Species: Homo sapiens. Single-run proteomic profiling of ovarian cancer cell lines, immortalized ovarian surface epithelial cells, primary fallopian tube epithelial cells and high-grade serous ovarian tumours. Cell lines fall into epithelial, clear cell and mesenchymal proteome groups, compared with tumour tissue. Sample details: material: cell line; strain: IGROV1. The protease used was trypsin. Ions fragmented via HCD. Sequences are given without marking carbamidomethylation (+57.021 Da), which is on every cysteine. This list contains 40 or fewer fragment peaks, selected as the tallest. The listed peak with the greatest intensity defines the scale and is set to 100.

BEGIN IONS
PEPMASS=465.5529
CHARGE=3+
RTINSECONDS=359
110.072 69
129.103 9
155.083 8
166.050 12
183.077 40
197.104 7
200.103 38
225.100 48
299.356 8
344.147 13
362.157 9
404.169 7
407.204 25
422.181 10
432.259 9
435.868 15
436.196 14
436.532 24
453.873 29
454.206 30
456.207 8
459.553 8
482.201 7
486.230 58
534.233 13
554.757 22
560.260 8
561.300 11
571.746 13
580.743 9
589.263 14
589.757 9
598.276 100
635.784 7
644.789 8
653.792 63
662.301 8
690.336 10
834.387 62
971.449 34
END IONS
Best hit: AQSHHGSEEERK
Confidence: 99%
Elemental formula: C55H87N21O22 | Calculated mass: 1393.6335 Da | Precursor error: +2.4 ppm | Backbone bonds with an ion: 8 of 11
Ion assignments: 432.259 [y3+]; 561.300 [y4+]; 690.336 [y5+]; 834.387 [y7+]; 971.449 [y8+]; 486.230 [y8++]; 554.757 [y9++]; 598.276 [y10++]; 662.301 [y11++]; 200.103 [b2+]; 482.201 [b9++]; 129.103 [y1-H2O+]; 589.263 [y10-H2O++]; 589.757 [y10-NH3++]; 653.792 [y11-NH3++]; 183.077 [b2-NH3+]; 344.147 [b7-H2O++]; 459.553 [prec-H2O+++]; 197.104 [int(SH-CO)]; 225.100 [int(SH)]; 362.157 [int(SHH)]; 110.072 [imm H]